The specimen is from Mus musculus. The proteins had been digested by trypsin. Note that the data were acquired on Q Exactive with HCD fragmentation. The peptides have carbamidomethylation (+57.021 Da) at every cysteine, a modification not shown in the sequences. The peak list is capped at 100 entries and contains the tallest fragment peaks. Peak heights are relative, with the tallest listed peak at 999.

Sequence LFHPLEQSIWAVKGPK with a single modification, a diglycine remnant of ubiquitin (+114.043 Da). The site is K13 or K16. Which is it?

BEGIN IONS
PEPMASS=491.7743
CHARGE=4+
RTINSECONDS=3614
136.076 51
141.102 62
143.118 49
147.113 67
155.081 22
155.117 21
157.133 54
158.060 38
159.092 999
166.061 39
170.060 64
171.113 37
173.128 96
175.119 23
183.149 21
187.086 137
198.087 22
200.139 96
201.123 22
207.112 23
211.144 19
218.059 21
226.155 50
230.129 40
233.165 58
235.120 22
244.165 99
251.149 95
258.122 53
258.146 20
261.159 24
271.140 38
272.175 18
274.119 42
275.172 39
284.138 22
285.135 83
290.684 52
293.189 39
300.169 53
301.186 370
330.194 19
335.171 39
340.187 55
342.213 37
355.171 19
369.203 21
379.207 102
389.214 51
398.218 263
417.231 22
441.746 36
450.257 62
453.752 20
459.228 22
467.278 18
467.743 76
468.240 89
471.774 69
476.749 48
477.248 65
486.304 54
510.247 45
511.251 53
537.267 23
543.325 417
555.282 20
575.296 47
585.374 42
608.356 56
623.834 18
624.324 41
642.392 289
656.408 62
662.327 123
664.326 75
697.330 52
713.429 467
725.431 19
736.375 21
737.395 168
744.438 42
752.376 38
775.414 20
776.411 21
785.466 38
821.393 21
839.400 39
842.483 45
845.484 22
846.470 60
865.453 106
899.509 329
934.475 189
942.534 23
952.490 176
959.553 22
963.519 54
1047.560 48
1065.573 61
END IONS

Looking at y1 at 147.113, y2 at 244.165 and y3 at 301.186, the match is with K13, not with K16. LFHPLEQSIWAVK[+114.0429]GPK, with K13 as the site.

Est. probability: 0.99
Identified fragments:
159.092: Imm-W
713.429: y6
543.325: y4
301.186: y3
899.509: y7
642.392: y5
398.218: b3
934.475: b8-H2O
952.490: b8
737.395: b6
865.453: b7
244.165: y2
173.128: int. SI-CO
285.135: int. FH
467.743: b8-H2O++
147.113: y1
477.248: int. HPLE
450.257: y7++
1065.573: b9
233.165: a2
608.356: b5
340.187: int. PLE
300.169: int. IW
258.122: int. WA
226.155: y2-H2O
143.118: int. AV-CO
476.749: b8++
1047.560: b9-H2O
230.129: int. WA-CO
171.113: int. AV
342.213: int. VK[+114.0429]
441.746: y7-NH3++
261.159: b2
201.123: int. SI
155.081: int. GP
235.120: int. HP
369.203: b6++
183.149: int. PL-CO
775.414: y13-NH3++
211.144: int. PL
272.175: int. IW-CO